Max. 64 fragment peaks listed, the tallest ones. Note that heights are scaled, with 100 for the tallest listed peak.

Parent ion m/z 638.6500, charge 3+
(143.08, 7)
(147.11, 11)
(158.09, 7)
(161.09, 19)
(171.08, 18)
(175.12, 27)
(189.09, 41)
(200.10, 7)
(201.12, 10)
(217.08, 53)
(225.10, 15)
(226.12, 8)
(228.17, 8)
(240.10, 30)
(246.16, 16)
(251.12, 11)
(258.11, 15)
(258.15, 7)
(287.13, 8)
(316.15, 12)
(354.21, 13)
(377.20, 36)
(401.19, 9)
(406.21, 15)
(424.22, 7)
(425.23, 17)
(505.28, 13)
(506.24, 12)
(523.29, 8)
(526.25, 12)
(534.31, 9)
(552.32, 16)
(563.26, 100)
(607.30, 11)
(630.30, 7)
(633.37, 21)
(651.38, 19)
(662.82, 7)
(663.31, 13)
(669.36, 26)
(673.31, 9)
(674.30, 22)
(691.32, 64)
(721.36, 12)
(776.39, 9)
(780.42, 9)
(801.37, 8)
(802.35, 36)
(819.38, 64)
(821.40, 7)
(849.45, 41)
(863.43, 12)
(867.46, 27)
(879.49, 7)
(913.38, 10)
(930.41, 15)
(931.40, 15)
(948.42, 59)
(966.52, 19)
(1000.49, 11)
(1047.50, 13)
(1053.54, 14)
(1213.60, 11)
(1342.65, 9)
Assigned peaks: 175.12 -> y1 +R, 246.16 -> y2 +A, 377.20 -> y3 +M, 506.24 -> y4 +E, 563.26 -> y5 +G, 691.32 -> y6 +Q, 819.38 -> y7 +Q, 948.42 -> y8 +E, 1047.50 -> y9 +V, 217.08 -> b2 +SE, 316.15 -> b3 +V, 669.36 -> b7, 867.46 -> b9 +PT, 966.52 -> b10 +V, 158.09 -> y1-NH3, 673.31 -> y6-H2O, 674.30 -> y6-NH3, 801.37 -> y7-H2O, 802.35 -> y7-NH3, 401.19 -> y7-H2O++, 930.41 -> y8-H2O, 931.40 -> y8-NH3, 523.29 -> b5-H2O, 425.23 -> b9-H2O++, 189.09 -> a2, 201.12 -> int TV, 226.12 -> int PAG, 228.17 -> int VK, 240.10 -> int EQ-H2O, 258.11 -> int EQ, 354.21 -> int KPAG, 424.22 -> int PAGPT
Interpretation: SEVKPAGPTVEQQGEMAR - 99%
PTMs: none
Formula: C79H132N24O29S
Theoretical neutral mass: 1912.9313 Da
Mass error: -1.6 ppm
Bonds covered: 12 of 17
From protein: Delta-1-pyrroline-5-carboxylate synthase (ALDH18A1, P54886)
Taxon: Homo sapiens
Order taken from the database: S1-E2, K4-G7, P8-T9

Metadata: Derived from Homo sapiens. Experimental condition: material: colon mucosa biopsy (sigmoid); clinical group: ulcerative colitis (non-inflamed tissue); method: nanoLC C18, Q Exactive Plus, positive DDA, label-free. Note that fragmentation was by HCD.